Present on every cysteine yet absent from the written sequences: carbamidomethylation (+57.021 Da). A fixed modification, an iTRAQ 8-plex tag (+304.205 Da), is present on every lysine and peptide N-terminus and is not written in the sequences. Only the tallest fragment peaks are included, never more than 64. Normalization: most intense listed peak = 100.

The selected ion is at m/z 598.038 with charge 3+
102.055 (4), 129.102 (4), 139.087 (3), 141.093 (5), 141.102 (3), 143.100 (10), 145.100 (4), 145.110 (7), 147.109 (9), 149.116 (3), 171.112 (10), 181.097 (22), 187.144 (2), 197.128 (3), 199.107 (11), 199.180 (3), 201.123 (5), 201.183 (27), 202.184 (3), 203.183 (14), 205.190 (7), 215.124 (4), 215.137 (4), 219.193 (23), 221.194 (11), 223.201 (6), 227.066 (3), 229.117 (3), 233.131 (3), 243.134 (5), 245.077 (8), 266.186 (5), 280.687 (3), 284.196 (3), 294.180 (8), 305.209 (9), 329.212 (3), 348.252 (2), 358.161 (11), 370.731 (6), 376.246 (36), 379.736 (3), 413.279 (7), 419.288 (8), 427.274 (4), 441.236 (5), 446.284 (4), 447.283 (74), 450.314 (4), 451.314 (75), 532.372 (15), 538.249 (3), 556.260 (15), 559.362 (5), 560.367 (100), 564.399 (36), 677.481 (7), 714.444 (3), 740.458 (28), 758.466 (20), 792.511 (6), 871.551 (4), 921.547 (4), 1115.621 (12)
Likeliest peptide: AALPTIEDLIK
Confidence: 99%
Theoretical neutral mass: 1791.0967 Da
Explained intensity: 72%
Bonds covered: 9 of 10
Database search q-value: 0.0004
Protein: Phosphoglycerate kinase (pgk, B0JT86)
Protein positions: 44-54
Precursor neutral mass: 1791.092 Da
Order taken from the database: P4-T5
Matched peaks:
- 102.055: imm(E)
- 171.112: int. PT-CO
- 181.097: int. PT-H2O
- 187.144: int. TI-CO
- 197.128: int. TI-H2O
- 199.107: int. PT
- 201.123: int. DL-CO
- 215.137: int. TI
- 227.066: int. ED-H2O
- 229.117: int. DL
- 243.134: int. IE
- 245.077: int. ED
- 305.209: intact tag
- 348.252: a1
- 358.161: int. IED
- 376.246: b1
- 419.288: a2
- 447.283: b2
- 451.314: y1
- 532.372: a3
- 556.260: int. PTIED
- 560.367: b3
- 564.399: y2
- 677.481: y3
- 740.458: b5-H2O
- 758.466: b5
- 792.511: y4
- 871.551: b6
- 921.547: y5
- 1115.621: b8

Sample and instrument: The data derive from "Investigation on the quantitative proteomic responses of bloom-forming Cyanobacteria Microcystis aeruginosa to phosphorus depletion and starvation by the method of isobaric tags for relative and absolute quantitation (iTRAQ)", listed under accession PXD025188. The specimen is from Microcystis aeruginosa. Sample details: strain: FACHB-905; material: cells; medium: BG-11 with varied phosphorus; time: 7 days; mixed conditions: phosphorus 5.4 mg/L (2 replicates), 0.054 mg/L (3 replicates), 0 mg/L (3 replicates); fraction: SCX fraction 5. The proteins were cleaved with trypsin. Spectra were recorded on Q Exactive HF using HCD fragmentation.